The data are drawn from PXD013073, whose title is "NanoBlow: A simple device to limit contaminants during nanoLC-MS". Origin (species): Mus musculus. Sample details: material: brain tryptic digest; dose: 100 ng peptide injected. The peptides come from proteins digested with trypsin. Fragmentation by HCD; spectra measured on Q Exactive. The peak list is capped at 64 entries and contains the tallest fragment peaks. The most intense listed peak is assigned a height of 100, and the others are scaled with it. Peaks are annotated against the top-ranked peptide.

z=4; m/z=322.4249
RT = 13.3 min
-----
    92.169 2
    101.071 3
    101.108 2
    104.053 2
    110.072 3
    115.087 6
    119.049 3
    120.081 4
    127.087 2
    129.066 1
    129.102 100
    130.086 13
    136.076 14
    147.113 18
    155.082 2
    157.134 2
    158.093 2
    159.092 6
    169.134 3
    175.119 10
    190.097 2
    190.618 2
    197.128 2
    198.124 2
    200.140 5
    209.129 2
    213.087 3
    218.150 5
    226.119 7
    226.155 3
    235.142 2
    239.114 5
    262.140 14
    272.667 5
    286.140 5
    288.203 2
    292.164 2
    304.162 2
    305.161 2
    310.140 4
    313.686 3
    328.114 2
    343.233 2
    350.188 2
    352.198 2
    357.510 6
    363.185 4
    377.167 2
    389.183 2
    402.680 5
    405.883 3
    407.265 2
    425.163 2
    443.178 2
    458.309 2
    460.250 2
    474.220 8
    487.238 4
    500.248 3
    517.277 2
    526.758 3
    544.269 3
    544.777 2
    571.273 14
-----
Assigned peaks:
147.113,y1 +K
262.140,y2 +D
377.167,y3 +D
474.220,y4 +P
571.273,y5 +P
286.140,y5++
350.188,y6++ +K
544.269,y9++ +PQY
363.185,y9+++
405.883,y10+++ +K
200.140,b2 +AK
129.102,y1-H2O
130.086,y1-NH3
487.238,y8-NH3++
310.140,internal-PPD
328.114,internal-PDD
389.183,internal-PQY
517.277,internal-KPQY
101.071,imm Q
101.108,imm K
136.076,imm Y
Top candidate: AKPQYKPPDDK (prob. 99%)
PTMs: none; Formula: C58H91N15O18; Bonds covered: 8 of 10; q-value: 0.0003; Measured neutral mass: 1285.670 Da; Residues the ladder does not order: P3-Y5